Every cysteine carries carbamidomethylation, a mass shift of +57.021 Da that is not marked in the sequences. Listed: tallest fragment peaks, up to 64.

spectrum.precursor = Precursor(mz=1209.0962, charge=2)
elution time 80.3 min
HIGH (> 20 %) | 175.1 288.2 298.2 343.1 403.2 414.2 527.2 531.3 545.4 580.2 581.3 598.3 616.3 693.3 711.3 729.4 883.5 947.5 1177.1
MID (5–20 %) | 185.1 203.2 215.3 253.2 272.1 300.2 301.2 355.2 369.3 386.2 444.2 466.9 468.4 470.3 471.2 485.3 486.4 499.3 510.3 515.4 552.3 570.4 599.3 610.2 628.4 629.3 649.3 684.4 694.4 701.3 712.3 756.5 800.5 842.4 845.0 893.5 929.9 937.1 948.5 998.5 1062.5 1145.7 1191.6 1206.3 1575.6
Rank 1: TTLNDAIIGVELDDM(ox)GPDKDLR
Confidence: very strong
Lower-ranked matches: none found
Calculated monoisotopic mass: 2416.1792 Da
Intensity explained: 52%
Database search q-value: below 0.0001
Protein's organism: Salmonella phage
Residues the ladder does not order: L3-D5, G9-V10, E11-D13, G16-D18, D20-R22
Matched peaks:
y(3): 403.2
y(4): 531.3
y(7): 800.5
y(8): 947.5
y(9): 1062.5
y(15)^2: 845.0
y(17)^2: 937.1
b(2): 203.2
b(5): 545.4
b(6): 616.3
b(7): 729.4
b(8): 842.4
b(10): 998.5
y(3)-NH3: 386.2
y(5)-H2O: 628.4
b(2)-H2O: 185.1
b(3)-H2O: 298.2
b(5)-H2O: 527.2
b(6)-H2O: 598.3
b(7)-H2O: 711.3
y(1) or a(2): 175.1
y(2) or a(3): 288.2
a(7) or y(12)-H2O^2: 701.3
y(8) iso1: 948.5

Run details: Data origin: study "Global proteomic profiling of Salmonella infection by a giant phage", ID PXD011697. The sample is from Salmonella phage SPN3US. Digestion of the proteins employed trypsin. Spectrometer: Orbitrap Fusion Lumos. Expect fragment mass errors of up to 0.5 m/z.